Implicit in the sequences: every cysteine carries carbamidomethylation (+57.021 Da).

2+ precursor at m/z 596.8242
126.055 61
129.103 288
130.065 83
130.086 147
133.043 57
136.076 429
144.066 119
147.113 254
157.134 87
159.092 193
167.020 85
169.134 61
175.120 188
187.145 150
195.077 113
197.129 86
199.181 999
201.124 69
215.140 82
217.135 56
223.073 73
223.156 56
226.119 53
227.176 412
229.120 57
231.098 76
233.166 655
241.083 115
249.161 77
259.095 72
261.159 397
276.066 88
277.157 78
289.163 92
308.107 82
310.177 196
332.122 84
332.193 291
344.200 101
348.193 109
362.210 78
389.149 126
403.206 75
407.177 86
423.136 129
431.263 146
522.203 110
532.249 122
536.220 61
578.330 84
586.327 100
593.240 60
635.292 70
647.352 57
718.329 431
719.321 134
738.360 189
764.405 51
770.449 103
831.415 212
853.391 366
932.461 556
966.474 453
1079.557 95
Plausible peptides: {"LLLDCFVANK": "firm"}
Formula: C54H89N13O15S
Monoisotopic mass: 1191.6322 Da
Error: +1.4 ppm
Intensity explained: 44%
Cleavages seen: 9 of 9
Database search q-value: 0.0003
Observed mass: 1191.634 Da
Order taken from the database: none
Marked peaks: y1-H2O at 129.103, y1-NH3 at 130.086, imm(C(cam)) at 133.043, y1 at 147.113, a2 at 199.181, b2 at 227.176, y2 at 261.159, y3 at 332.193, int LDC at 389.149, int CFV at 407.177, int DCF at 423.136, y4 at 431.263, int DCFV at 522.203, int LDCF at 536.220, y5 at 578.330, y6 at 738.360, y7 at 853.391, y8 at 966.474, y9 at 1079.557
Further peaks fit a co-eluting peptide: FITLWENNR, 2+, precursor 596.81. Ions: y1 at 175.120, y2 at 289.163, b3 at 362.210, y3 at 403.206, y4 at 532.249, y5 at 718.329, y6 at 831.415, y7 at 932.461

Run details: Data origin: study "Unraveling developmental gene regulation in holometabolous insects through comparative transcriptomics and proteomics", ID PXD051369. The sample comes from Bombyx mori. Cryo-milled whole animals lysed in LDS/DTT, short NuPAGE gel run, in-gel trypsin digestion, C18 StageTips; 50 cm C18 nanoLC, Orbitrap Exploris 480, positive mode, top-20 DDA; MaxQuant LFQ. Conditions of this sample: material: whole animal; time: pupa, day 3 post-pupation; stage: pupa. Proteins were cut into peptides with trypsin. Tandem mass spectra were obtained on Orbitrap Exploris 480 by means of HCD fragmentation.